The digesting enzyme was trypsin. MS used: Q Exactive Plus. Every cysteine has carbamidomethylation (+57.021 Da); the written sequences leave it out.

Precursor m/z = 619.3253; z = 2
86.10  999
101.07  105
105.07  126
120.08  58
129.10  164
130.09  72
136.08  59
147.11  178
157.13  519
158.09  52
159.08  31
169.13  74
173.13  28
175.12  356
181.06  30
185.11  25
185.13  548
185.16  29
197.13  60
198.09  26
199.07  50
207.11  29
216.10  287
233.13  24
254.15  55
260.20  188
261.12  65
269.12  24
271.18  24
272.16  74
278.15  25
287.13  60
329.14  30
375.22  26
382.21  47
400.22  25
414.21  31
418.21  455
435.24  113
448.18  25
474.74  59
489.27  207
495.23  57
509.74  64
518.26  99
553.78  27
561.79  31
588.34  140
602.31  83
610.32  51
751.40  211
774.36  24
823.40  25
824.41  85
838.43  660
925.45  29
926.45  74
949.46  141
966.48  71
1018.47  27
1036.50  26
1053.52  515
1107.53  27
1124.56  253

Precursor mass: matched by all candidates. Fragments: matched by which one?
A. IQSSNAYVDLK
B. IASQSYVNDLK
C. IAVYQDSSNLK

B = IASQSYVNDLK.

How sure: secure
Ions assigned:
imm L/I 86.10
imm Q 101.07
y1-18 129.10
y1-17 130.09
imm Y 136.08
y1 147.11
a2 157.13
int. AS 159.08
b2 185.13
int. SQ-18 198.09
int. SQ 216.10
b3-18 254.15
y2 260.20
int. ASQ-18 269.12
b3 272.16
int. ASQ 287.13
int. VND 329.14
b4-18 382.21
b4 400.22
y8-18^2 474.74
y4 489.27
y9-18^2 518.26
y10-18^2 553.78
y5 588.34
p-18^2 610.32
y6 751.40
y7 838.43
y8-17 949.46
y9-17 1036.50
y9 1053.52
y10-17 1107.53
y10 1124.56